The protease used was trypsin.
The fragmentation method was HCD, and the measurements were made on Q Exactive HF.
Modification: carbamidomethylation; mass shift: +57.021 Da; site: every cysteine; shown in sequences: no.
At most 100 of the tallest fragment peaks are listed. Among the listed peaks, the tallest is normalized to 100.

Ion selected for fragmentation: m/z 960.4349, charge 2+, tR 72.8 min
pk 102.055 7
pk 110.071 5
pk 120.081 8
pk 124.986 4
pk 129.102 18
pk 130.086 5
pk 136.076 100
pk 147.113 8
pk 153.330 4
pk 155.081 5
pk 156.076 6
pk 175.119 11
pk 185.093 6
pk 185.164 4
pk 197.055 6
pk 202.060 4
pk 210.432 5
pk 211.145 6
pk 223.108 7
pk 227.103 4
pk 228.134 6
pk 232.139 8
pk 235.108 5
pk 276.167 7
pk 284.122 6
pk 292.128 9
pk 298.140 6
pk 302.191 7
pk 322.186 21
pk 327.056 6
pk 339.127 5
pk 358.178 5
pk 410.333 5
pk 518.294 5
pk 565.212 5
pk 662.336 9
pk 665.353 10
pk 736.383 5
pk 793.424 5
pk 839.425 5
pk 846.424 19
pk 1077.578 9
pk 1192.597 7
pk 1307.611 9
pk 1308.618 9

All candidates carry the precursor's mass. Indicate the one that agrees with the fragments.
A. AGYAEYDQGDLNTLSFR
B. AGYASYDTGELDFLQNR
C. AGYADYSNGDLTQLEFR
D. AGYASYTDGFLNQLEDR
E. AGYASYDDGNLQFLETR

E, that is, AGYASYDDGNLQFLETR. Match counts for b and y ions: 3 for A, 4 for B, 5 for C, 3 for D and 9 for E.

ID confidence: 0.90
Matched peaks:
ion	m/z
imm E	102.055
imm F	120.081
imm Y	136.076
y1	175.119
internal-NL	228.134
internal-YA	235.108
y2	276.167
b3	292.128
y4	518.294
y5	665.353
y6	793.424
y9	1077.578
y10	1192.597
y11	1307.611
y11 iso1	1308.618